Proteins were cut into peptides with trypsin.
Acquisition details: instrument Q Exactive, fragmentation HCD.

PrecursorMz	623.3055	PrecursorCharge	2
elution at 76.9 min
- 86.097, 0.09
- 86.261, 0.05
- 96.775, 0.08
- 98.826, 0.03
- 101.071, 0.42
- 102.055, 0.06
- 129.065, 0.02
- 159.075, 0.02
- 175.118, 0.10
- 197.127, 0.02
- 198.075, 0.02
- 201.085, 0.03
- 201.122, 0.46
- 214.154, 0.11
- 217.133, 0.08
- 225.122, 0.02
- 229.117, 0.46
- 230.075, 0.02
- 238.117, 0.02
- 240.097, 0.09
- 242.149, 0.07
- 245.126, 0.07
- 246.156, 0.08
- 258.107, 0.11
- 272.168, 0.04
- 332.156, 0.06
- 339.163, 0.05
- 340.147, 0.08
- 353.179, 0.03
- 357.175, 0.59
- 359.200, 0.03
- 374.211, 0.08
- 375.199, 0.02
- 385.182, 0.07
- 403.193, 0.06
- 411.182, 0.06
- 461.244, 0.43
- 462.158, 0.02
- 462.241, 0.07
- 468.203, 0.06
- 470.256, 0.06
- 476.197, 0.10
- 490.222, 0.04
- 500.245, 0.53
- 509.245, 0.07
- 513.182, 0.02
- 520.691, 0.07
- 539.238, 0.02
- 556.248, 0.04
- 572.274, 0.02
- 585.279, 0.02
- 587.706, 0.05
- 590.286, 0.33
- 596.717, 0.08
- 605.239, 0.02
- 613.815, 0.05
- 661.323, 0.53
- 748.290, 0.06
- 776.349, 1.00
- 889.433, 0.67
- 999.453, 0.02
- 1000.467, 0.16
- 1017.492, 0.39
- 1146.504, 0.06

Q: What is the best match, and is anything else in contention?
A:
1. VEQLDAESQAR (99%)

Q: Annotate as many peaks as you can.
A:
y1	175.12
y2	246.16
y3	374.21
y4	461.24
y5	590.29
y6	661.32
y7	776.35
y8	889.43
y9	1017.49
y9^2	509.25
b2	229.12
b3	357.18
b4	470.26
y5-H2O	572.27
y9-H2O^2	500.25
b3-H2O	339.16
b3-NH3	340.15
a2	201.12
int. AE	201.09
int. QL-CO	214.15
int. EQ-H2O	240.10
int. QL	242.15
int. EQ	258.11
immonium L/I	86.10
immonium Q	101.07
immonium E	102.06

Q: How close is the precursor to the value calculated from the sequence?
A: The calculated m/z is 623.3071, so the error is -2.6 ppm.